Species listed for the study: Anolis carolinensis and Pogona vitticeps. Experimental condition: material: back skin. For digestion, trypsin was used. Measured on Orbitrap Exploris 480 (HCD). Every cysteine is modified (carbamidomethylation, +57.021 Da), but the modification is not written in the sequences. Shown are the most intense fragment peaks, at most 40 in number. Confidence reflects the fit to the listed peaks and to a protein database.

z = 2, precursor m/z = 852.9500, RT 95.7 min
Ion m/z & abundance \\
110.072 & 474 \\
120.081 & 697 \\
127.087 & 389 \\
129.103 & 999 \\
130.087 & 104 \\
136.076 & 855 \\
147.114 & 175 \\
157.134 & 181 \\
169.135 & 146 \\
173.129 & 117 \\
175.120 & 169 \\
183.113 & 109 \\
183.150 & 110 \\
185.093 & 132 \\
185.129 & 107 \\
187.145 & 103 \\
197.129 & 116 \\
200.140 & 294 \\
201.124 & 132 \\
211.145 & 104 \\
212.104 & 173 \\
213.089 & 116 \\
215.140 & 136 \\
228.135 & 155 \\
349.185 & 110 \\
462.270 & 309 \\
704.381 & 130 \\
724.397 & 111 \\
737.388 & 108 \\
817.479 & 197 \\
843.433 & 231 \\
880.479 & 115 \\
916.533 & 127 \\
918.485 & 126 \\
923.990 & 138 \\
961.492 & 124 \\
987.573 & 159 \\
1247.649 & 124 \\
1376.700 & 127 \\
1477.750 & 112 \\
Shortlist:
1. NLTEEMAVLDETIVK | highly likely
PTMs: none
Precursor error: +11.9 ppm
Matched intensity: 32%
Backbone bonds with an ion: 8 of 14
Precursor neutral mass: 1703.885 Da
Residues whose order the peaks leave open: N1-L2, E5-M6, D10-V14
Ion assignments: y1 = 147.114, y6 = 704.381, y7 = 817.479, y8 = 916.533, y9 = 987.573, y11 = 1247.649, y12 = 1376.700, y13 = 1477.750, b2 = 228.135, y1-H2O = 129.103, y1-NH3 = 130.087, a2 = 200.140